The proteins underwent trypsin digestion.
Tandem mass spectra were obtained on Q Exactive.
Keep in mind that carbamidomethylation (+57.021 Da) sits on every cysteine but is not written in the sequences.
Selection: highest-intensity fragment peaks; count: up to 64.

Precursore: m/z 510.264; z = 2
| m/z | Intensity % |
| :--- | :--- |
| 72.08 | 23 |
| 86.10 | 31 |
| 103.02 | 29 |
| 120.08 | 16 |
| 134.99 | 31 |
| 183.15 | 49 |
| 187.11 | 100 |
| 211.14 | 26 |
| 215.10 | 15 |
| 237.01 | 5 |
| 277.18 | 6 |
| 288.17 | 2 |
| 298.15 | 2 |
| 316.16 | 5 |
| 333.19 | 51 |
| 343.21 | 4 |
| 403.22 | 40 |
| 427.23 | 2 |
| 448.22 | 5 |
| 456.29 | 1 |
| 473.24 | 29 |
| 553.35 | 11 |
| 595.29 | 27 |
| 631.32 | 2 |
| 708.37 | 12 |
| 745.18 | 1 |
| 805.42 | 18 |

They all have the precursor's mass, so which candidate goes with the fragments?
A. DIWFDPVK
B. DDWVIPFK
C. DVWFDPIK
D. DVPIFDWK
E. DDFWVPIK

Option D: DVPIFDWK. Matched ions (b and y): 0 for A, 0 for B, 3 for C, 7 for D and 0 for E.

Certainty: almost certain
Identified fragments: 187.11 -> a2, 333.19 -> y2, 183.15 -> internal PI-CO, 403.22 -> y6++, 86.10 -> immonium L/I, 473.24 -> internal PIFD, 595.29 -> y4, 211.14 -> internal PI, 72.08 -> immonium V, 805.42 -> y6, 120.08 -> immonium F, 215.10 -> b2, 708.37 -> y5, 448.22 -> y3, 316.16 -> y2-NH3